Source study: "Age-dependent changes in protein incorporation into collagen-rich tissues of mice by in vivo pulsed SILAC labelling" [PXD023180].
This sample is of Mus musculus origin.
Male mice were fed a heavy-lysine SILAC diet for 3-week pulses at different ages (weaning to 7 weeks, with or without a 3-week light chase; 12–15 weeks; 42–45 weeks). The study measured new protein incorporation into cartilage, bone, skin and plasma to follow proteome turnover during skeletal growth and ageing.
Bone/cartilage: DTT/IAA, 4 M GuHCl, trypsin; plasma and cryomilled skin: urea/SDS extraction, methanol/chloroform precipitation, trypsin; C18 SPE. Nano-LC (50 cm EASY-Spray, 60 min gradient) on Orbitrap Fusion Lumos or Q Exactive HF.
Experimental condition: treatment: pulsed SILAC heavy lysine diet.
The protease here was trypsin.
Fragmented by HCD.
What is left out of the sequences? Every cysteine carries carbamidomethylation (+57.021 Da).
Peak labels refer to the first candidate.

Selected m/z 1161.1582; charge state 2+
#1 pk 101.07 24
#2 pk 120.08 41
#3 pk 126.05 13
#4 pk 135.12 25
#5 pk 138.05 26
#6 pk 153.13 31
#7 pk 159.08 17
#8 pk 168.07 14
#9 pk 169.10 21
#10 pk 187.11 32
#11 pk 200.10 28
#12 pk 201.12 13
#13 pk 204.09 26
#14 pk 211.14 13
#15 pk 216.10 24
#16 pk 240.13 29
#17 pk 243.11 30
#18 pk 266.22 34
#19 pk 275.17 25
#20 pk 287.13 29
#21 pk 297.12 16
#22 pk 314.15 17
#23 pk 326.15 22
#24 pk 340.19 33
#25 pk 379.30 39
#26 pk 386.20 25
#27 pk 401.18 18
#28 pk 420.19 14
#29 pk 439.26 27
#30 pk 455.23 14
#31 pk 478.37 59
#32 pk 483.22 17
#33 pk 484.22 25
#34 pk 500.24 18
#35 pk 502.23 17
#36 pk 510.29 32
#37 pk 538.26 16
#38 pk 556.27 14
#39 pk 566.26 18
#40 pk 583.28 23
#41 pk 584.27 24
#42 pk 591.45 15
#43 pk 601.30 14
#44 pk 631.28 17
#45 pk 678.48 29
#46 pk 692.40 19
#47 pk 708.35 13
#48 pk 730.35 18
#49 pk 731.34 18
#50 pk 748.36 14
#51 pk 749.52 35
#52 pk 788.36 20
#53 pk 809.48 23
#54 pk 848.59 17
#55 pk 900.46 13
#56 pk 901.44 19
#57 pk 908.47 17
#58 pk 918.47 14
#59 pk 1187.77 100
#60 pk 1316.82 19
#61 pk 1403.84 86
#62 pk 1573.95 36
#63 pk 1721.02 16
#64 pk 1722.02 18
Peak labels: y1 +K(+6.02) 153.13, y2 +I 266.22, y3 +I 379.30, y4 +V 478.37, y5 +I 591.45, y6 +S 678.48, y7 +A 749.52, y8 +V 848.59, y11 +PLE 1187.77, y12 +E 1316.82, y13 +S 1403.84, y15 +GI 1573.95, y16 +F 1721.02, b2 +VS 187.11, b4 +AQ 386.20, b5 +N 500.24, b6 +T 601.30, b7 +F 748.36, b9 +GI 918.47, y1-18 135.12, b2-18 169.10, b3-18 240.13, b5-17 483.22, b6-18 583.28, b6-17 584.27, b7-18 730.35, b7-17 731.34, b8-17 788.36, b9-18 900.46, b9-17 901.44, int SA 159.08, int AQ 200.10, int IS 201.12, int PL 211.14, int NT 216.10, int QN 243.11, int SAQ 287.13, int AQN 314.15, int EPL 340.19, int SAQN 401.18, int NTFG 420.19, int PLEV 439.26, int PLEVA 510.29, imm Q 101.07, imm F 120.08, y16 isotope 1722.02
Best hit: VSAQNTFGISEPLEVASIVIIK(+6.02), confident
Modifications: a heavy SILAC label on K22 | Chemical formula: C99[13C]6H175N25O33 | Calculated monoisotopic mass: 2320.2985 Da | Share of listed intensity explained: 79% | Bond coverage: 16 of 21 | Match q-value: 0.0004 | Observed mass: 2320.302 Da | Order taken from the database: V1-S2, A3-Q4, G8-I9, P12-E14